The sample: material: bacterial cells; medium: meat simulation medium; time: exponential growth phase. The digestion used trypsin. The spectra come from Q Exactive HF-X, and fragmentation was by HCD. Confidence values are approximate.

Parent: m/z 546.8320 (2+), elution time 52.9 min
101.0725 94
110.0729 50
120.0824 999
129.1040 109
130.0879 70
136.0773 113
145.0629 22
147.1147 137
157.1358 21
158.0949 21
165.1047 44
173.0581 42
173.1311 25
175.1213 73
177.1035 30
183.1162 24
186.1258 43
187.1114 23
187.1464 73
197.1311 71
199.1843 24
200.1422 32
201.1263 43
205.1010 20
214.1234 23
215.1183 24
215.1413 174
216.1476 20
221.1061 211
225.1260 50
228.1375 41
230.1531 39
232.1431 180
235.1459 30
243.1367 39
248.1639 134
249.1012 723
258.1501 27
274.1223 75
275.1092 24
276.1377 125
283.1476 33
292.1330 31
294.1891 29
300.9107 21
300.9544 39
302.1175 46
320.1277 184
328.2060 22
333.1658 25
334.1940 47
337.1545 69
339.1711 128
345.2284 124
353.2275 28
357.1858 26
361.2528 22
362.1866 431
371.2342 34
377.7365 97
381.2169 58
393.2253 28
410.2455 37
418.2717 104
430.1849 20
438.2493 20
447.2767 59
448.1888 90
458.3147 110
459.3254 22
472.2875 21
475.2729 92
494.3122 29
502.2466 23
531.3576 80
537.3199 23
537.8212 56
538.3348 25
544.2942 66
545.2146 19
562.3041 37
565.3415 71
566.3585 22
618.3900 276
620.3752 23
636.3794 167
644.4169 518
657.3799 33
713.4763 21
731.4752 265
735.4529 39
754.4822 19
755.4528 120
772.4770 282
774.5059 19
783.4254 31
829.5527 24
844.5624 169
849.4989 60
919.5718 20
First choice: [Gln->pyro-Glu]-QHLLSLGLTK 99%
PTMs: cyclisation to pyroglutamate on the N-terminus; Mass error: +14.2 ppm; Intensity explained: 38%; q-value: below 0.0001; Neutral mass: 1091.649 Da; Stretches of unproven order: Q1-H2
Peak assignments: 249.1012 b2 | 362.1866 b3 | 618.3900 y6 | 731.4752 y7 | 221.1061 a2 | 844.5624 y8 | 147.1147 y1 | 248.1639 y2 | 129.1040 y1-H2O | 418.2717 y4 | 101.0725 Q immonium | 475.2729 b4 | 531.3576 y5 | 130.0879 y1-NH3 | 544.2942 b5-H2O | 447.2767 a4 | 537.8212 p-H2O(2+) | 110.0729 H immonium | 334.1940 a3 | 230.1531 y2-H2O | 562.3041 b5 | 371.2342 int(LSLG) | 657.3799 b6-H2O | 258.1501 int(SLG) | 361.2528 y3
Likely interfering peptide: DGFQVSLIGR (2+, m/z 546.30): 173.0581 b2 | 175.1213 y1 | 232.1431 y2 | 320.1277 b3 | 345.2284 y3 | 448.1888 b4 | 458.3147 y4 | 644.4169 y6 | 772.4770 y7